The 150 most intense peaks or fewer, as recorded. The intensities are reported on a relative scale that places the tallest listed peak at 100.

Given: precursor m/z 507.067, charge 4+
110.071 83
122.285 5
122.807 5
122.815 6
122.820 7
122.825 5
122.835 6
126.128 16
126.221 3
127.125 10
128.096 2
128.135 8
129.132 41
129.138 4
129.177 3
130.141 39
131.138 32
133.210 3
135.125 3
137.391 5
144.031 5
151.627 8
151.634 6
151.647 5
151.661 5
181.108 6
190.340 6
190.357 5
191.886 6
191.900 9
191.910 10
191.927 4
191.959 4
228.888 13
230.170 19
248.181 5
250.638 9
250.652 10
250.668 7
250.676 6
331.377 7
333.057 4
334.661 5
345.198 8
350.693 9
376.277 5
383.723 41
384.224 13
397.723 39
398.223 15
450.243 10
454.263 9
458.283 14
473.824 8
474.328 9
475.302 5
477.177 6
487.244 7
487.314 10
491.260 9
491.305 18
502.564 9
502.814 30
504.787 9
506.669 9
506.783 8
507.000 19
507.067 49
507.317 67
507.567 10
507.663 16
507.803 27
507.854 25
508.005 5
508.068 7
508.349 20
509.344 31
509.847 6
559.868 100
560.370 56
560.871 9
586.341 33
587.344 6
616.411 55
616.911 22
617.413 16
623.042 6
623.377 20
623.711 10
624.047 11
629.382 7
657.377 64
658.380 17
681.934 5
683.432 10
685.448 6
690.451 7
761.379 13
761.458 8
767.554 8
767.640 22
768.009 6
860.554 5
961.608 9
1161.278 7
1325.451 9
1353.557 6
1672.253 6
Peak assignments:
y1 +K[+229.1629] 376.277
y4++ +VNK[+229.1629] 473.824
y5++ +A 509.344
y6++ +T 559.868
y7++ +L 616.411
b1 +[+229.1629]-D 345.198
b2 +I 458.283
b3 +Q 586.341
b4 +A 657.377
b5++ +H 397.723
b6++ +L 454.263
b7++ +T 504.787
a4 629.382
p-H2O++++ 502.564
p-NH3++++ 502.814
p++++ 507.067
int(IQAH) 450.243
Imm-H 110.071
intact tag 230.170
tag reporter 126.128
tag reporter 127.125
tag reporter 128.135
tag reporter 129.132
tag reporter 129.138
tag reporter 130.141
tag reporter 131.138
b5++ isotope 398.223
y4++ isotope 474.328
p++++ isotope 507.317
p++++ 2nd isotope 507.567
y5++ isotope 509.847
y6++ isotope 560.370
y6++ 2nd isotope 560.871
b3 isotope 587.344
y7++ isotope 616.911
y7++ 2nd isotope 617.413
b4 isotope 658.380
Top hit: [+229.1629]-DIQAHLTAVNK[+229.1629]K[+229.1629]
Estimated probability: 0.99
Modifications: a TMT 6/10/11-plex tag on the N-terminus, a TMT 6/10/11-plex tag on K11 and a TMT 6/10/11-plex tag on K12 | Chemical formula: C82[13C]12H160N21[15N]3O24 | Share of listed intensity explained: 61% | Bond coverage: 9 of 11 | Taxon: Lacticaseibacillus rhamnosus | Measured neutral mass: 2024.239 Da | Order not fixed by the main ion series: V9-K11

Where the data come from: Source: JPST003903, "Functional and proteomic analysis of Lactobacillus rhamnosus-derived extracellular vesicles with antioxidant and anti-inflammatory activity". The sample comes from Lacticaseibacillus rhamnosus. The sample: strain: BS-Pro-8 (KCTC 15876BP); material: bacterial vesicles (extracellular vesicles and cell-derived vesicles, pooled); method: TMT 6-plex, nano-LC C18, Orbitrap Exploris 480; tmt channels: extracellular vesicles and cell-derived vesicles. The digesting enzyme was trypsin. The method of fragmentation was HCD.